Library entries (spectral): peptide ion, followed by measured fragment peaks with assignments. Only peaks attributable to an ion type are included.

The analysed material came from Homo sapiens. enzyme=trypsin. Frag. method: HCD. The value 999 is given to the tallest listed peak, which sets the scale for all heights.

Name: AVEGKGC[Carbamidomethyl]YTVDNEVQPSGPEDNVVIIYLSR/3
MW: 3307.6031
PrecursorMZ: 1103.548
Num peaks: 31
244.093 39 internal NE
359.119 49 internal DNE
375.234 44 y3
538.296 251 y4
583.241 43 internal PSGPED
651.382 230 y5
709.382 42 y12 2+
712.307 158 b13 2+
764.469 179 y6
829.943 347 y15 2+
863.545 260 y7
865.392 89 b8
884.965 129 y16-H2O 2+
962.604 90 y8
966.436 43 b9
1065.513 173 b10
1076.654 191 y9
1163.568 92 y21-NH3 2+
1180.538 102 b11
1191.656 138 y10
1294.579 70 b12
1417.772 293 y12
1423.628 103 b13
1474.793 191 y13
1522.693 154 b14
1561.822 129 y14
1640.852 91 y15-H2O
1650.740 119 b15
1658.878 999 y15
1769.895 118 y16-NH3
1786.929 79 y16
Chance of being right: 99%

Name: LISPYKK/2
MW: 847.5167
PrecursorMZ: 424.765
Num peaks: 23
129.103 135 y1-H2O
130.087 18 y1-NH3
136.076 76 imm. Y
147.113 42 y1
157.097 37 internal SP-CO
185.093 34 internal SP
199.181 855 a2
227.175 244 b2
261.122 22 internal PY
275.208 123 y2
292.164 94 internal YK
302.677 25 y5-H2O 2+
311.682 28 y5 2+
330.144 36 internal SPY-H2O
343.194 25 b6-NH3 2+
348.156 91 internal SPY
389.218 46 internal PYK
438.270 92 y3
476.250 114 internal SPYK
535.325 265 y4
604.347 86 y5-H2O
622.357 999 y5
735.438 179 y6
Chance of being right: 99%

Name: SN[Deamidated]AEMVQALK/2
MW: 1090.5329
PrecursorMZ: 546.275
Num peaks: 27
129.102 139 y1-H2O
130.087 107 y1-NH3
147.113 270 y1
159.076 377 internal N[Deamidated]A-CO
185.056 96 b2-H2O
187.071 128 internal N[Deamidated]A
200.102 82 internal QA
203.066 999 b2
228.134 95 internal VQ
246.109 157 a3
256.093 71 b3-H2O
260.196 64 y2
261.092 91 internal EM
274.103 305 b3
299.172 122 internal VQA
316.115 97 internal N[Deamidated]AE
331.234 390 y3
359.173 103 internal MVQ
430.210 228 internal MVQA
441.283 71 y4-H2O
442.267 127 y4-NH3
459.290 267 y4
558.361 500 y5
689.397 575 y6
800.433 235 y7-H2O
818.441 991 y7
889.479 353 y8
Chance of being right: 99%